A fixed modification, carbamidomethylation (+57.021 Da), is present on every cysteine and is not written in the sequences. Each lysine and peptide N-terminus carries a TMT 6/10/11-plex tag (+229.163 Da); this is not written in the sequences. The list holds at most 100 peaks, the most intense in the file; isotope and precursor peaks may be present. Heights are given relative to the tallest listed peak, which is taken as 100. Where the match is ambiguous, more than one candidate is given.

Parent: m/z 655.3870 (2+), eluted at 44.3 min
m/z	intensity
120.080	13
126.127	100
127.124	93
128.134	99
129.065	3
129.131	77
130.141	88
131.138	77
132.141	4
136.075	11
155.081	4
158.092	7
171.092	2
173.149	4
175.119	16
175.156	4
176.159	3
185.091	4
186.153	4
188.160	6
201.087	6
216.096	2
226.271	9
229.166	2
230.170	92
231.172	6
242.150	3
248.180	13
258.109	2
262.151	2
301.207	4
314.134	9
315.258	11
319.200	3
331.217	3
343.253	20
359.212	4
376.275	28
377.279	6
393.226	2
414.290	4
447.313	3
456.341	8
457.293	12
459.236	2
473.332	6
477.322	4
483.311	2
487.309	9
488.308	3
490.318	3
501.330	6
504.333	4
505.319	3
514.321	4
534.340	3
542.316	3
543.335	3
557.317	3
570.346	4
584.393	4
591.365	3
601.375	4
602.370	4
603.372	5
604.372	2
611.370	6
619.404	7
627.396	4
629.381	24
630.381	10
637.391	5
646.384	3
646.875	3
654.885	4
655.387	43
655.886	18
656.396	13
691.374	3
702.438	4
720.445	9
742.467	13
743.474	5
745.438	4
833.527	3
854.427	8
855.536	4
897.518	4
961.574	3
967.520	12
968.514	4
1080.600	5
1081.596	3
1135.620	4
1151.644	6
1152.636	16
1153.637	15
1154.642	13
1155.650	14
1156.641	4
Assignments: 126.13 is reporter ion, 127.12 is reporter ion, 128.13 is reporter ion, 129.13 is reporter ion, 130.14 is reporter ion, 131.14 is reporter ion, 132.14 is reporter ion isotope, 136.08 is immonium Y, 158.09 is y1-NH3, 175.12 is y1, 230.17 is whole tag, 231.17 is whole tag isotope, 262.15 is y2, 315.26 is a1, 343.25 is b1, 456.34 is b2, 459.24 is y4-H2O, 619.40 is b3, 646.38 is parent-H2O^2+, 646.88 is parent-NH3^2+, 655.39 is parent^2+, 655.89 is parent^2+ isotope, 691.37 is y6, 702.44 is b4-H2O, 720.45 is b4, 833.53 is b5, 854.43 is y7, 961.57 is b6, 967.52 is y8
Candidates, best first:
- LIYTLQSSR 99%
Modifications: only the fixed ones
Mass error: -0.8 ppm
Bonds covered: 8 of 8
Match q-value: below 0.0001
Protein: Protocadherin Fat 1 (FAT1, Q14517)
Measured neutral mass: 1308.759 Da
Order not fixed by the main ion series: none

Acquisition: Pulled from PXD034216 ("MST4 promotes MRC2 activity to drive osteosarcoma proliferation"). The sample under study is from Homo sapiens. Sample details: strain: SaOS-2; material: osteosarcoma cells; tmt mix: MST4 overexpression and empty vector control, three replicates each. Digestion protease: trypsin. Acquisition: HCD on Orbitrap Fusion.